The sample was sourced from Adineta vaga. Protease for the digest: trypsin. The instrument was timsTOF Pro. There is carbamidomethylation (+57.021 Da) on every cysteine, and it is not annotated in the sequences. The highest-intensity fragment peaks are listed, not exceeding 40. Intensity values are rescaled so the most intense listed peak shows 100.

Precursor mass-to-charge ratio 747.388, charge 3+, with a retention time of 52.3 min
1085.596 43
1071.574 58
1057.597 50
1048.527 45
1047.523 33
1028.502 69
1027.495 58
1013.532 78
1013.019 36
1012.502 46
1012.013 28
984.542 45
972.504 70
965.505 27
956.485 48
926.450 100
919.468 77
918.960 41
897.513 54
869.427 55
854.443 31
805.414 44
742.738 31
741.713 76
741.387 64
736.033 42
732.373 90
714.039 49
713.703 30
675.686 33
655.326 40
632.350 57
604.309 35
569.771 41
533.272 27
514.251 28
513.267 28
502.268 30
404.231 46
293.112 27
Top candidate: TNIFRPWGIQTGHQAEWAK
Est. probability: 99%
Modifications: none
Elemental formula: C103H150N30O27
Calculated mass: 2239.1287 Da
Explained intensity: 69%
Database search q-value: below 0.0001
Stretches of unproven order: F4-R5, P6-G8
Fragment assignments:
- y3, 404.231
- y9²⁺, 514.251
- y4, 533.272
- y10-NH3²⁺, 569.771
- y5, 604.309
- b5, 632.350
- y17³⁺, 675.686
- y18³⁺, 713.703
- y18³⁺ M+1, 714.039
- y6, 732.373
- parent-H2O³⁺, 741.387
- parent-NH3³⁺, 741.713
- b15²⁺, 854.443
- y7, 869.427
- b16²⁺, 918.960
- b16²⁺ M+1, 919.468
- y8, 926.450
- y16²⁺, 956.485
- b8, 972.504
- b17²⁺, 1012.013
- y17²⁺, 1013.019
- y9, 1027.495
- y9 M+1, 1028.502
- b18²⁺, 1047.523
- a9, 1057.597
- b9, 1085.596